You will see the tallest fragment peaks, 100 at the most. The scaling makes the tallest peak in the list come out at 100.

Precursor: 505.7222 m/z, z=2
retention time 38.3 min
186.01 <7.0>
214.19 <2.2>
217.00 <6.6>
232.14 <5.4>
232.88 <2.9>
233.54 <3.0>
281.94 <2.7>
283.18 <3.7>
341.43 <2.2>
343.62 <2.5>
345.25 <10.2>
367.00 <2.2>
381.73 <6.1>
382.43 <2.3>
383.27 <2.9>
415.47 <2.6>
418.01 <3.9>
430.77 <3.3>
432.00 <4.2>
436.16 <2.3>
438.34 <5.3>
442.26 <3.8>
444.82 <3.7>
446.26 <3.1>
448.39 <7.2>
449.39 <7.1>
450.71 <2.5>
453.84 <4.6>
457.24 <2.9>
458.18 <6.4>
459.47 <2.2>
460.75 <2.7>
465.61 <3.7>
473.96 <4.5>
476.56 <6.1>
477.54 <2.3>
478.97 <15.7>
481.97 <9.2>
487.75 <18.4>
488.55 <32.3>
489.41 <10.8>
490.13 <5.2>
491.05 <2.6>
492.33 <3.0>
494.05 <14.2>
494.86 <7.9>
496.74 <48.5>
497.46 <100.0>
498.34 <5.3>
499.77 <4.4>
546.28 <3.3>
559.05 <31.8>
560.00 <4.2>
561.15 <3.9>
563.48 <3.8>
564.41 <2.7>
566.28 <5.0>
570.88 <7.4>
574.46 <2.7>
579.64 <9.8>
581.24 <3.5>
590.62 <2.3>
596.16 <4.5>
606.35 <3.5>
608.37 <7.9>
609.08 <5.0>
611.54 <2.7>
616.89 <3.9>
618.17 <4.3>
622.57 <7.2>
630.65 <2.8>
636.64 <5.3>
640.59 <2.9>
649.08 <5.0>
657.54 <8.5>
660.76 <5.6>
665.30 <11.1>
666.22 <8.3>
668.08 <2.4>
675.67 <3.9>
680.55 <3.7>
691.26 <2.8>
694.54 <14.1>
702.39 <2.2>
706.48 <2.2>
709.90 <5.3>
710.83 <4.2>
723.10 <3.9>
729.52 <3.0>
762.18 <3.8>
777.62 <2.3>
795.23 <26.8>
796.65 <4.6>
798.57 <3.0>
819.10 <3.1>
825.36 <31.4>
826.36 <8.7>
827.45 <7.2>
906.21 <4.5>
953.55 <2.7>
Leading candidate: NADMSM[Oxidation]LGR [55%]; alternatively NADM[Oxidation]SMLGR [40%]
Localization is not certain.
Species: Eubacterium maltosivorans
Observed mass: 1009.430 Da
Fragment matches for the first candidate: [(186.01, "b2"), (232.14, "y2"), (283.18, "b3-H2O"), (345.25, "y3"), (492.33, "y4"), (496.74, "parent-H2O²⁺"), (825.36, "y7"), (826.36, "y7 13C")]

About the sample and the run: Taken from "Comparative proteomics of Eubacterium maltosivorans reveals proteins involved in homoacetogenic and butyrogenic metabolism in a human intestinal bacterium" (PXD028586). Origin (species): Eubacterium maltosivorans. Cells harvested at late exponential phase; in-stage-tip preparation with DTT reduction, acrylamide alkylation, on-tip trypsin digestion on C18 membranes; nanoLC-MS/MS on an LTQ-Orbitrap XL. Sample details: material: cells; time: late exponential phase. Cleavage enzyme: trypsin. The method of fragmentation was CID. Fragments were measured at unit resolution, so match them within 0.5 m/z.